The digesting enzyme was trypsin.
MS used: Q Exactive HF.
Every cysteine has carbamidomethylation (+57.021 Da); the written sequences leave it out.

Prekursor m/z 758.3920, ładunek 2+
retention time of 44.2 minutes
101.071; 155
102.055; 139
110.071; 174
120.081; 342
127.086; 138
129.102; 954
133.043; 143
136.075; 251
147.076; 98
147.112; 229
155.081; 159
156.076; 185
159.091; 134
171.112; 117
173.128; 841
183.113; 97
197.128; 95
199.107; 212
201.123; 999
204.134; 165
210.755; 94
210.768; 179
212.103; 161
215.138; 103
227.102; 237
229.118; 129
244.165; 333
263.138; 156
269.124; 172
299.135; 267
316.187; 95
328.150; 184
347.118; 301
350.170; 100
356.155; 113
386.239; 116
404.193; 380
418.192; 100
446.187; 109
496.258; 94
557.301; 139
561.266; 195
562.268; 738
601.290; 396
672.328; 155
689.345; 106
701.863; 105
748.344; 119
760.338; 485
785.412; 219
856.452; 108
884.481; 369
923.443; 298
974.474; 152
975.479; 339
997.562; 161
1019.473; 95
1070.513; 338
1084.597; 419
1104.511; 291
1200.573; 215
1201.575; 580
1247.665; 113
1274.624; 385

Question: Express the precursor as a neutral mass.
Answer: A neutral mass of 1514.769 Da follows from (m/z − 1.00728) × 2.

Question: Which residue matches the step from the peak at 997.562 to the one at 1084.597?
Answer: The gap amounts to 87.035; the matching residue is serine (S) at residue mass 87.032.

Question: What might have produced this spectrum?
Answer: GPNYSIVLDNGPAAK
Conf.: near certain, 99%

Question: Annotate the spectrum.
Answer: y2-NH3 = 201.123, y1-H2O = 129.102, y11 = 1084.597, y9 = 884.481, imm(Y) = 136.075, y1 = 147.112, y8 = 785.412, b3 = 269.124, y10 = 997.562, b2 = 155.081, y7 = 672.328, y6 = 557.301, a2 = 127.086, y4 = 386.239, y12 = 1247.665